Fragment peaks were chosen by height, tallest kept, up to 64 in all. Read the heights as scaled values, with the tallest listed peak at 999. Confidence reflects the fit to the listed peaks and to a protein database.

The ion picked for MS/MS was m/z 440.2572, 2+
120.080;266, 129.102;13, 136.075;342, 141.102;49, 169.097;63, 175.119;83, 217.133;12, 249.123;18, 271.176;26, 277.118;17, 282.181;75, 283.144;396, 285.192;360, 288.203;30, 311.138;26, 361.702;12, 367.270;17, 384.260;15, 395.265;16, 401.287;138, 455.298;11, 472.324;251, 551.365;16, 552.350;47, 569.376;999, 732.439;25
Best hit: FYPALIR [near certain]
Modified residues: none
Formula: C44H66N10O9
Theoretical neutral mass: 878.5014 Da
Precursor error: -1.8 ppm
Intensity explained: 97%
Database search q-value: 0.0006
From protein: Nucleoside diphosphate kinase, mitochondrial (NME4, O00746)
Position in protein: 93-99
Precursor neutral mass: 878.500 Da
Cleavage: one end was not made by the enzyme
Order taken from the database: none
Explained peaks:
  120.080 Imm-F
  136.075 Imm-Y
  141.102 internal PA-28
  169.097 internal PA
  175.119 y1
  271.176 y2-17
  282.181 internal PAL
  283.144 a2
  285.192 y5^2
  288.203 y2
  311.138 b2
  384.260 y3-17
  395.265 internal PALI
  401.287 y3
  455.298 y4-17
  472.324 y4
  552.350 y5-17
  569.376 y5
  732.439 y6

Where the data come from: The biological source of the sample is Homo sapiens. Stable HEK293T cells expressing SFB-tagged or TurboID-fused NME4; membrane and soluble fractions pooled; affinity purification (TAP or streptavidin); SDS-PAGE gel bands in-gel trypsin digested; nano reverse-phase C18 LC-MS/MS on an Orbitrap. Enzyme used for proteolysis: trypsin. Which instrument and fragmentation? Q Exactive HF and HCD.